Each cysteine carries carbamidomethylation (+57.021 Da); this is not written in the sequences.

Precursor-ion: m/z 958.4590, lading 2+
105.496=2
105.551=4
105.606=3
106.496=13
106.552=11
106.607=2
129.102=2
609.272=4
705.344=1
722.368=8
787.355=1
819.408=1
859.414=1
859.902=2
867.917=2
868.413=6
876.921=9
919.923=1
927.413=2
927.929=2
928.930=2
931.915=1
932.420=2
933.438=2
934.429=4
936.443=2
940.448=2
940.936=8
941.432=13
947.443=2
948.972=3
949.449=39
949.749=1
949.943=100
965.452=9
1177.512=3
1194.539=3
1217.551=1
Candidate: QTLGLGEHDQDNRRNY (90%)
Modified residues: none
Calculated monoisotopic mass: 1914.8933 Da
Intensity explained: 66%
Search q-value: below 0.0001
Precursor neutral mass: 1914.903 Da
Order not fixed by the main ion series: Q1-L3, G4-E7, H8-D9, Q10-D11, N12-N15
Annotation: 949.943: precursor-NH3^2, 949.449: precursor-H2O^2, 965.452: y7, 722.368: y5, 934.429: b9-NH3, 609.272: y9^2, 1194.539: b11, 1177.512: b11-NH3, 867.917: b15^2, 947.443: y7-H2O, 933.438: b9-H2O, 1217.551: y9, 787.355: y13^2, 705.344: y5-NH3

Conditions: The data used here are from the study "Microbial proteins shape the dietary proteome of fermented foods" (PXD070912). The peptides result from digestion with trypsin. For these measurements the instrument was Orbitrap Exploris 480 and fragmentation was done by HCD.